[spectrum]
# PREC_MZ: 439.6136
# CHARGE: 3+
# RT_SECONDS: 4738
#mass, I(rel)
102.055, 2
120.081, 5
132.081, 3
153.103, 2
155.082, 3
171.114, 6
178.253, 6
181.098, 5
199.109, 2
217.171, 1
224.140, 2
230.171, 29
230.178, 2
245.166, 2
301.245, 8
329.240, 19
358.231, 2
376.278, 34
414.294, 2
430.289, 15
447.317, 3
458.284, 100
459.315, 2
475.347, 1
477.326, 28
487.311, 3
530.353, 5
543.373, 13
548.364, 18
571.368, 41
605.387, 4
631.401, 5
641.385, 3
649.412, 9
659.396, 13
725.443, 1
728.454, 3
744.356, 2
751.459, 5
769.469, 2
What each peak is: 376.278 [y1]; 477.326 [y2]; 548.364 [y3]; 649.412 [y4]; 329.240 [b1]; 458.284 [b2]; 571.368 [b3]; 769.469 [b5]; 459.315 [y2-H2O]; 530.353 [y3-H2O]; 631.401 [y4-H2O]; 728.454 [y5-H2O]; 751.459 [b5-H2O]; 301.245 [a1]; 430.289 [a2]; 543.373 [a3]; 171.114 [int. PT-CO]; 181.098 [int. PT-H2O]; 199.109 [int. PT]; 102.055 [immonium E]; 230.171 [cleaved tag]
Best match: [+229.1629]-VEIPTATK[+229.1629]
Estimated confidence: secure, 99%
Modifications: a TMT 6/10/11-plex tag on the N-terminus and a TMT 6/10/11-plex tag on K8; Intensity explained: 85%; Backbone bonds with an ion: 7 of 7; Protein: Efflux transporter, RND family, MFP subunit (Dhaf_4521, B8FWM4); Protein positions: 295-302; Order not shown by the fragments: none

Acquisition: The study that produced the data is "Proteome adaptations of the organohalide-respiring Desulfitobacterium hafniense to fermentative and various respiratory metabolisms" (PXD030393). This one is from Desulfitobacterium hafniense DCB-2. Sample details: strain: DCB-2; material: cells; extract: OFF-Gel peptide fraction; fraction: 07. Cleaved with trypsin. Which instrument and fragmentation? Orbitrap Fusion Lumos and HCD.